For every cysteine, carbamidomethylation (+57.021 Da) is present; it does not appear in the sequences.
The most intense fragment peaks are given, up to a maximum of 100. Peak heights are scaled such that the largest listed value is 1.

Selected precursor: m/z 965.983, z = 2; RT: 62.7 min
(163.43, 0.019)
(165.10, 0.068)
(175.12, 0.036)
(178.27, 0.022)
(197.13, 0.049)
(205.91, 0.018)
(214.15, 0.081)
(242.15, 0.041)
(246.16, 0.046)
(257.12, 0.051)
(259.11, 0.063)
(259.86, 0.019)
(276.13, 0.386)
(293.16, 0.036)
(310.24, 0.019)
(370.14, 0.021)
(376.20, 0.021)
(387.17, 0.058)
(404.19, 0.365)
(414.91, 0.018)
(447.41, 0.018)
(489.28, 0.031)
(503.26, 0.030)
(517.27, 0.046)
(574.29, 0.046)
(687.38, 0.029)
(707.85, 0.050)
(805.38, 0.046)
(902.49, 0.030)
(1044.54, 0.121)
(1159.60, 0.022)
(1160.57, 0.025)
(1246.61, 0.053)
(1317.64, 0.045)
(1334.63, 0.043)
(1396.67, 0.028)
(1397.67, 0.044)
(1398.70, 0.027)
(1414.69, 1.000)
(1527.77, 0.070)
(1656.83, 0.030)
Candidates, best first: {"FQQIPASDTQQLAQEAR": 0.99}
Modified residues: none
Theoretical neutral mass: 1929.9545 Da
Share of listed intensity explained: 84%
Protein: Regulator of G-protein signaling 14 (RGS14, O43566)
Organism: Homo sapiens
Precursor neutral mass: 1929.951 Da
Residues the ladder does not order: F1-Q2, S7-D8, T9-Q11, Q14-E15
Peak annotations: 175.12: y1 | 246.16: y2 | 503.26: y4 | 574.29: y5 | 687.38: y6 | 1044.54: y9 | 1246.61: y11 | 1317.64: y12 | 1414.69: y13 | 707.85: y13^2+ | 1527.77: y14 | 276.13: b2 | 404.19: b3 | 517.27: b4 | 1396.67: y13-18 | 1397.67: y13-17 | 259.11: b2-17 | 387.17: b3-17 | 376.20: a3 | 489.28: a4 | 214.15: internal QI-28 | 242.15: internal QI | 257.12: internal QQ

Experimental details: organism=Homo sapiens. Experimental condition: strain: OSU-CLL; material: cells; treatment: alkyne-tagged analog 19; time: 2 h; extract: click-chemistry biotin azide streptavidin pull-down, tryptic digest. The protease used was trypsin. Run on Orbitrap Fusion Lumos, fragmented with HCD.